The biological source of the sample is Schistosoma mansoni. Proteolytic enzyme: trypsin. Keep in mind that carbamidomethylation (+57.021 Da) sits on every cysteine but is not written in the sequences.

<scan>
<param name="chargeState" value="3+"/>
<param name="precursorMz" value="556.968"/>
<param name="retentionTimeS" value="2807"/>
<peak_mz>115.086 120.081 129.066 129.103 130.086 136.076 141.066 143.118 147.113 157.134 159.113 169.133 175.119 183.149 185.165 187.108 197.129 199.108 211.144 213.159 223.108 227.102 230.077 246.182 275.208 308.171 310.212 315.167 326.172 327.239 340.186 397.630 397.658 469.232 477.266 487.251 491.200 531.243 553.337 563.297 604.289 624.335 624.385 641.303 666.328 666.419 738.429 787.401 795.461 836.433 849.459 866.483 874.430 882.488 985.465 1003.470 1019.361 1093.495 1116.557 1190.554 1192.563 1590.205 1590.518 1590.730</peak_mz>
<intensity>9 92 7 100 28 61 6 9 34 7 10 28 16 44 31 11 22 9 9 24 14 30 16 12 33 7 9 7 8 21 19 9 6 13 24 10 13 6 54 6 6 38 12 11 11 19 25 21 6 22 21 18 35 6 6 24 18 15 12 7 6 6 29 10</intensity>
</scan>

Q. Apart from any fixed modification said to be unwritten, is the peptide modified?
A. Negative.

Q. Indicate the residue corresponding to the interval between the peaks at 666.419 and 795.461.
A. Subtraction gives 129.042, which matches the residue mass of glutamate (E) (129.043).

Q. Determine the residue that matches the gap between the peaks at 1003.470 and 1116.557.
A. The spacing comes out at 113.087. That corresponds to leucine or isoleucine (L/I), residue mass 113.084.

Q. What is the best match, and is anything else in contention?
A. KVVPELESYFSDKK
Chance of being right: 99%

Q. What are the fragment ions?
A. y1-H2O = 129.103 | immonium F = 120.081 | immonium Y = 136.076 | b5 = 553.337 | y5 = 624.335 | y7 = 874.430 | y1 = 147.113 | y2 = 275.208 | internal PE = 227.102 | internal VP-CO = 169.133 | y1-NH3 = 130.086 | y4 = 477.266 | y8 = 1003.470 | internal VP = 197.129 | b3 = 327.239 | y6 = 787.401 | internal PEL = 340.186 | b6 = 666.419 | internal PELE = 469.232 | y9 = 1116.557 | y3-NH3^2 = 187.108 | internal PE-CO = 199.108 | b2-NH3 = 211.144 | b3-NH3 = 310.212 | internal VPE = 326.172 | b8 = 882.488 | y8-H2O = 985.465 | b7 = 795.461

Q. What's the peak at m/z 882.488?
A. The signal at m/z 882.488 is annotated b8: the first 8 residues (KVVPELES), charge 1+.